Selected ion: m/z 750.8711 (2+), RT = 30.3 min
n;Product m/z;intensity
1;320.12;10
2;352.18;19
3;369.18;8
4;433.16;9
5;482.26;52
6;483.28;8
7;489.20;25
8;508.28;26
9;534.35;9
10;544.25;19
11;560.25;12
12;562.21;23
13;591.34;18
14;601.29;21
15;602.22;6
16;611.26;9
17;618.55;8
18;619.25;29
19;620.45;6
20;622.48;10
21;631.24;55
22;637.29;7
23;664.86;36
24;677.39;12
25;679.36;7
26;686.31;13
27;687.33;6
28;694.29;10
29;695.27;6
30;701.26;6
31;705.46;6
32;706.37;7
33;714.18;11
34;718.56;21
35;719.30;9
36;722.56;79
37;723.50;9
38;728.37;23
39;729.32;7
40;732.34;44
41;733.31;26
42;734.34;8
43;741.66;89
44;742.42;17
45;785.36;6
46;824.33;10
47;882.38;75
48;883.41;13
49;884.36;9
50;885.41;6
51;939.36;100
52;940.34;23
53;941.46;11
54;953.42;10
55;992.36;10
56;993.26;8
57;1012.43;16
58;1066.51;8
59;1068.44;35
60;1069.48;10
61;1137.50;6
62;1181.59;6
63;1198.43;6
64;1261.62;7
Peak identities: 939.36 is y10; 741.66 is precursor-H2O 2+; 882.38 is y9; 631.24 is y6; 664.86 is y13 2+; 1068.44 is y11; 619.25 is b6; 489.20 is y4; 728.37 is y7; 562.21 is b5; 940.34 is y10 iso1; 601.29 is b6-H2O; 544.25 is b5-H2O; 591.34 is y12 2+ or a6; 1012.43 is b11; 883.41 is y9 iso1; 560.25 is y5; 320.12 is b3; 1069.48 is b12; 433.16 is b4; 729.32 is y7 iso1; 1198.43 is b13; 1181.59 is y12; 620.45 is b6 iso1; 785.36 is y8
Proposed sequence: TAFLEGPGPAAGEQR
Match probability: 90%
Modifications: none
Elemental formula: C65H101N19O22
Calculated monoisotopic mass: 1499.7369 Da
Precursor error: -6.1 ppm
Explained intensity: 55%
Bond coverage: 12 of 14
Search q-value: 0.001
Peptide ends: one end was not made by the enzyme
Order not fixed by the main ion series: T1-A2, Q14-R15

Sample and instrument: Conditions of this sample: run type: standard; material: synthetic tryptic peptide pool. For these measurements the instrument was Orbitrap Fusion ETD and fragmentation was done by CID. Expect fragment mass errors of up to 0.5 m/z. Source: synthetic peptides.